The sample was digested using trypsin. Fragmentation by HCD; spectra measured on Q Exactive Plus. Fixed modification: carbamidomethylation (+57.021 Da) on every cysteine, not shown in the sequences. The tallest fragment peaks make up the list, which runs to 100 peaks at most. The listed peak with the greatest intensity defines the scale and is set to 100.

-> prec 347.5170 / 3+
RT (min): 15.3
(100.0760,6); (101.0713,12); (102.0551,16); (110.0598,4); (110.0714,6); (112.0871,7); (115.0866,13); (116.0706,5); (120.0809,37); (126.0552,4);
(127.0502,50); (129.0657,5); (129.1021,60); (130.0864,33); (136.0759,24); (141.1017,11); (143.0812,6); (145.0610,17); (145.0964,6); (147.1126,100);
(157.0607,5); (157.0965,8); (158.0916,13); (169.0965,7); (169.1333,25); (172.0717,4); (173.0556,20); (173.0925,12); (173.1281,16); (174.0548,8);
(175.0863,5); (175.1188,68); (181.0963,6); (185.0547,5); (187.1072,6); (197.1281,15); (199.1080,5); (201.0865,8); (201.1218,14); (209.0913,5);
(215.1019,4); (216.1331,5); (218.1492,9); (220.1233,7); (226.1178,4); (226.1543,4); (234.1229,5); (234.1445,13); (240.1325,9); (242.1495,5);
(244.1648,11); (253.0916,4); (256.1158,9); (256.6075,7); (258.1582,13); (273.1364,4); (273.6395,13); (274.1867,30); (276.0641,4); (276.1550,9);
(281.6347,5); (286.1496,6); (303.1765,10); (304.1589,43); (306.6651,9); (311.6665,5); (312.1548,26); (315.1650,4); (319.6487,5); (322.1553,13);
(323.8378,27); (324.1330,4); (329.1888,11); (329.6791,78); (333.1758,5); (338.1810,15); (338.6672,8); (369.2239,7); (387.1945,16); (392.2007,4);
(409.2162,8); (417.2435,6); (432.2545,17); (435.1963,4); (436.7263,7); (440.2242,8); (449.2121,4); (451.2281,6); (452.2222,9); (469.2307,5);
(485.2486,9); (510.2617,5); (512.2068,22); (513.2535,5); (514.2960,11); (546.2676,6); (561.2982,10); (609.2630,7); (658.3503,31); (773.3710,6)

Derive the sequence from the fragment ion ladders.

The 3+ precursor at m/z 347.5170 corresponds to a neutral mass of 1039.529 Da.

From a start of water plus a proton (19.018), the y ions read from the C-terminal end:
y1 175.1188: +156.1010 = R
y2 304.1589: +129.0401 = E
y3 432.2545: +128.0956 = K
y4 561.2982: +129.0437 = E
y5 658.3503: +97.0521 = P
y6 773.3710: +115.0207 = D
The gap from the last y ion to the whole peptide (MH+) is 267.17, which corresponds to residues not identified by this step

Together the steps give <267.17>DPEKER, with each open stretch written as its mass.

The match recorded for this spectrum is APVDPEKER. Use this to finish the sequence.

267.17 Da is APV, whose residues add up to 267.158.
Total: 1039.530 Da calculated, 1039.529 Da from the precursor.

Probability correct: 99%
Fragment matches:
- 329.68: y5^2
- 175.12: y1
- 304.16: y2
- 658.35: y5
- 323.84: y8^3
- 312.15: int(PVD)
- 432.25: y3
- 102.06: imm. E
- 387.19: y6^2
- 158.09: y1-NH3
- 141.10: a2
- 561.30: y4
- 485.25: y8^2
- 169.10: b2
- 436.73: y7^2
- 112.09: imm. R-NH3
- 286.15: y2-H2O
- 773.37: y6